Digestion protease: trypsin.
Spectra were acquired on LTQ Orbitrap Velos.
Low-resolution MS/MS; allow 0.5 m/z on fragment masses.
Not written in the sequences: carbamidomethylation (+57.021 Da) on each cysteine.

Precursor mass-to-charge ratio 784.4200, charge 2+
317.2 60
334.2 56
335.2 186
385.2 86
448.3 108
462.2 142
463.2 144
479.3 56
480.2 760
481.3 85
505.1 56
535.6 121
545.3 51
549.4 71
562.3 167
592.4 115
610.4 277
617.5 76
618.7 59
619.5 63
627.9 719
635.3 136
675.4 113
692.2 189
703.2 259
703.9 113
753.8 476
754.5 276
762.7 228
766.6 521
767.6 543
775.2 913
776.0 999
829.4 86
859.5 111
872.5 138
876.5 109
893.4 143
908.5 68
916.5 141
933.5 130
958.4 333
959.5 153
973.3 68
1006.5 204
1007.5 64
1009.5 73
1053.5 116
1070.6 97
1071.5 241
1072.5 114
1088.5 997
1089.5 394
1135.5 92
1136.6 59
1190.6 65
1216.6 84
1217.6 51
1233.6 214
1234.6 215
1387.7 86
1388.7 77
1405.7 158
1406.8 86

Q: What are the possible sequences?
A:
- NGR[+6.0201]VEIIANDQGNR[+6.0201], probability 99%

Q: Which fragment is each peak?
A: {"b3-17": 317.2, "y3-17": 335.2, "y4-18": 462.2, "y4-17": 463.2, "y4": 480.2, "y4 13C": 481.3, "b5-17": 545.3, "b5": 562.3, "b6": 675.4, "y6-17": 692.2, "precursor-18^2": 775.2, "b8": 859.5, "y8-17": 876.5, "y8": 893.4, "y9": 1006.5, "y9 13C": 1007.5, "b10-18": 1070.6, "b10-17": 1071.5, "b10-17 13C": 1072.5, "b10": 1088.5, "b10 13C": 1089.5, "y10": 1135.5, "y10 13C": 1136.6, "b11": 1216.6, "y11": 1234.6, "b13": 1387.7, "b13 13C": 1388.7}

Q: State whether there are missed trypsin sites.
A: Zero.